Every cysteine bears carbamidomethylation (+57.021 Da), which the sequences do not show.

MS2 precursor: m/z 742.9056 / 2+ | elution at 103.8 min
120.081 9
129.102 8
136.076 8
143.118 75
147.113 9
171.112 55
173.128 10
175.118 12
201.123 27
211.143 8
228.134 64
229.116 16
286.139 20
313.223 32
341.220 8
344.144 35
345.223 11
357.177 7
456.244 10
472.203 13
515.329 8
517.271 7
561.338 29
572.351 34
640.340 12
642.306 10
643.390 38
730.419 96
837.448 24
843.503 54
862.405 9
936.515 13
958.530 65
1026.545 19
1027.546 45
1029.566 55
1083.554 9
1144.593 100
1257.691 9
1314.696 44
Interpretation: AVGLDADLSAGGLGLR
How sure: 99%
Other possibilities: none close
Elemental formula: C63H109N19O22; Precursor mass error: -1.9 ppm; Matched intensity: 76%; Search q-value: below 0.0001; Measured neutral mass: 1483.797 Da; Order taken from the database: A1-V2, G12-L13, G14-L15
Peak identities: {"a2": 143.118, "b2": 171.112, "internal LS-CO": 173.128, "y1": 175.118, "internal LS": 201.123, "b3": 228.134, "internal LD": 229.116, "internal GLD": 286.139, "a4": 313.223, "b4": 341.220, "y3": 345.223, "internal GLDA": 357.177, "b5": 456.244, "y5": 515.329, "y6": 572.351, "b7": 642.306, "y7": 643.390, "y8": 730.419, "y9": 843.503, "y10": 958.530, "y11": 1029.566, "y12": 1144.593, "y14": 1314.696}
Apparently also in the isolation window: GTDGAM[+15.9949]VFEPGFLK, 2+, precursor 742.86. Ions: y1 147.113, y5 561.338, y7 837.448, y8 936.515, y9 1083.554

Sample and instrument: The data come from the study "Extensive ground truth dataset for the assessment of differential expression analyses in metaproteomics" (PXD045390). Cleavage enzyme: trypsin. Acquisition: HCD on Orbitrap Exploris 480.